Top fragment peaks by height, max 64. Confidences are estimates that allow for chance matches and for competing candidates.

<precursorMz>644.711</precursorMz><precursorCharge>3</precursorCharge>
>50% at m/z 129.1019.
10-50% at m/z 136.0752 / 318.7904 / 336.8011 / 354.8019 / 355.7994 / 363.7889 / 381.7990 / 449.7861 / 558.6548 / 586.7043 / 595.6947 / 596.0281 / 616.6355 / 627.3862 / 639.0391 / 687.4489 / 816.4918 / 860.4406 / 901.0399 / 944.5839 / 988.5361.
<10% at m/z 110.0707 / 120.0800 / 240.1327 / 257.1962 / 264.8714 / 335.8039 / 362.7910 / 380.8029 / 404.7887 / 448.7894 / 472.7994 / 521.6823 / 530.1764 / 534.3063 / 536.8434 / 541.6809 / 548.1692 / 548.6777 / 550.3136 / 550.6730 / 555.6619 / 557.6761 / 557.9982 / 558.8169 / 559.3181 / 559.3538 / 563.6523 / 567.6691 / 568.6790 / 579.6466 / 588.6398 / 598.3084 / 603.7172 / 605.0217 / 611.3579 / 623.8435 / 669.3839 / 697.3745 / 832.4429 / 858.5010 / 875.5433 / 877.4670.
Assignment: MPVRNVYKKEKARVIT
Confidence: 99%
PTMs: none
Intensity explained: 32%
Precursor neutral mass: 1931.111 Da
Order taken from the database: V3-N5, A12-T16
Ions assigned: immonium Y 136.0752, y8^2 472.7994, y9^2 536.8434, b9^2 558.8169, b9^2 iso1 559.3181, y5 559.3538, y14^3 568.6790, b5 598.3084, prec-NH3^3 639.0391, a6 669.3839, y6 687.4489, b6 697.3745, y7 816.4918, a7 832.4429, b7 860.4406, y15^2 901.0399, y8 944.5839, b8 988.5361

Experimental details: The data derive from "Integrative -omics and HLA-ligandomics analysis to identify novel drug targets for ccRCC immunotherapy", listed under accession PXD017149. organism=Homo sapiens. The samples were not digested with a protease. Spectra were acquired by HCD fragmentation; the instrument was LTQ Orbitrap.